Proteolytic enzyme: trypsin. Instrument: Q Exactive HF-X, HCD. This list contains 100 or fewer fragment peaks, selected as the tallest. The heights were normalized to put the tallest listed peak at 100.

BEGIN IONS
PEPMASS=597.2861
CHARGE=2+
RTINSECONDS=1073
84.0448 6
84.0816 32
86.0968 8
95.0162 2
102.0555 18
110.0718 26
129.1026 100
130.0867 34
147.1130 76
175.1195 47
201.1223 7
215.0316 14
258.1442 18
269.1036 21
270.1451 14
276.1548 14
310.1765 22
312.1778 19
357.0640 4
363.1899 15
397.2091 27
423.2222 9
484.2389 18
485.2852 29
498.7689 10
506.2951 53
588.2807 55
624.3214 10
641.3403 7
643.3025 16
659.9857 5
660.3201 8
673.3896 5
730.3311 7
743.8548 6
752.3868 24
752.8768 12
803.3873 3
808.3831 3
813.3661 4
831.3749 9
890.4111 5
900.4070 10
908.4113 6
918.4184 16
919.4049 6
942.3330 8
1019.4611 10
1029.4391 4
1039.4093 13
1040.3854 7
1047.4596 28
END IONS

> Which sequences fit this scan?
ERDLESTSEK
Reliability: 99%

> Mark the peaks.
[(129.1026, "y1-H2O"), (147.1130, "y1"), (588.2807, "p-H2O++"), (130.0867, "y1-NH3"), (84.0816, "imm. K-NH3"), (1047.4596, "b9"), (258.1442, "y2-H2O"), (102.0555, "a1"), (918.4184, "b8"), (643.3025, "b5"), (363.1899, "y3"), (276.1548, "y2"), (1019.4611, "a9"), (900.4070, "b8-H2O"), (831.3749, "b7"), (86.0968, "imm. L/I"), (730.3311, "b6"), (908.4113, "y8"), (84.0448, "imm. E-H2O"), (890.4111, "y8-H2O"), (813.3661, "b7-H2O"), (1029.4391, "b9-H2O"), (803.3873, "a7")]

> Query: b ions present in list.
b5, b6, b7, b8 and b9.

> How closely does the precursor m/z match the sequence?
The calculated m/z is 597.2859, so the error is +0.4 ppm.

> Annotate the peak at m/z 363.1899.
m/z 363.1899 = y3; the last 3 residues (SEK), charge 1+.

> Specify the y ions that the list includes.
y1, y2, y3 and y8.